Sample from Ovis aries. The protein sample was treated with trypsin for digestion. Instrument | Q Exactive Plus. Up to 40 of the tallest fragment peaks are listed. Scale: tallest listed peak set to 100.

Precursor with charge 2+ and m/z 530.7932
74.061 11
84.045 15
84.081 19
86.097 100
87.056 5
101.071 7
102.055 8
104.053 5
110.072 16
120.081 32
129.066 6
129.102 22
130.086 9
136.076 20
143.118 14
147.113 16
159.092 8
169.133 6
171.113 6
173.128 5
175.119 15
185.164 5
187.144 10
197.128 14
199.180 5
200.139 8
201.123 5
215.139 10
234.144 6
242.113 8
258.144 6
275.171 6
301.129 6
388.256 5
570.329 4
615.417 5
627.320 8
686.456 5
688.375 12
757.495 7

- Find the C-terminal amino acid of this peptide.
  Lysine, symbol K.

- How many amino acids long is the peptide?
  Number of residues: 9.

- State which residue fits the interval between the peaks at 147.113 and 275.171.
  Subtraction gives 128.058, which matches the residue mass of glutamine (Q) (128.059).

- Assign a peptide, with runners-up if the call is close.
  1. ASTLWNIQK	99%

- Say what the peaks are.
    147.113 y1
  275.171 y2
  388.256 y3
  688.375 y5
  129.102 y1-18
  130.086 y1-17
  258.144 y2-17
  242.113 b3-18
  74.061 immonium T
  84.045 immonium Q-17
  84.081 immonium K-17
  86.097 immonium L/I
  87.056 immonium N
  101.071 immonium Q
  159.092 immonium W

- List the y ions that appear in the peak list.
  y1, y2, y3 and y5.

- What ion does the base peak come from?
  m/z 86.097, ion immonium L/I, the immonium ion of leucine or isoleucine.